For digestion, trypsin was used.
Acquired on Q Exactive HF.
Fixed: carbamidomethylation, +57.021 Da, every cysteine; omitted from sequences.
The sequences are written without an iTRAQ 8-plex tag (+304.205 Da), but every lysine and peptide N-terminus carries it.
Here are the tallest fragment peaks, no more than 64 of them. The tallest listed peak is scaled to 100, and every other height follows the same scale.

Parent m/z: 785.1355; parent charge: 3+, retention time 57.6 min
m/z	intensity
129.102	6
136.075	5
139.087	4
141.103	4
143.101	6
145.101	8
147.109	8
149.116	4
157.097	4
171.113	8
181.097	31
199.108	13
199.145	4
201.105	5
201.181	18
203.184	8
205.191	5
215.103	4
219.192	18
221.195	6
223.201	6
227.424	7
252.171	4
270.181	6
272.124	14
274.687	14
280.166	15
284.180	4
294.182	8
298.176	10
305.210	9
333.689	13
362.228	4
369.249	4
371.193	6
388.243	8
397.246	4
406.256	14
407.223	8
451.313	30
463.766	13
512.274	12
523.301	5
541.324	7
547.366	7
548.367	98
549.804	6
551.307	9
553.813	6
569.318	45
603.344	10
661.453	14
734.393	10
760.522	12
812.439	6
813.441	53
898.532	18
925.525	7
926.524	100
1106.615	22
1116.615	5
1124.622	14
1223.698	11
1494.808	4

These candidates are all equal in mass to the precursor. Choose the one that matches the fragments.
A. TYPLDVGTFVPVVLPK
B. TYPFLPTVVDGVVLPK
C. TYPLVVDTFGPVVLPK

B, which is TYPFLPTVVDGVVLPK.

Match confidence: high
Matched peaks:
451.31 → y1
548.37 → y2
274.69 → y2²⁺
661.45 → y3
760.52 → y4
406.26 → b1
569.32 → b2
813.44 → b4
926.52 → b5
1124.62 → b7
1223.70 → b8
1494.81 → b11
551.31 → b2-H2O
1106.62 → b7-H2O
541.32 → a2
898.53 → a5
129.10 → GV-CO internal
157.10 → GV internal
171.11 → PT-CO internal
181.10 → PT-H2O internal
199.11 → PT internal
215.10 → VD internal
272.12 → VDG internal
280.17 → PTV-H2O internal
298.18 → PTV internal
369.25 → GVVL internal
371.19 → VVDG internal
136.08 → imm Y
305.21 → whole tag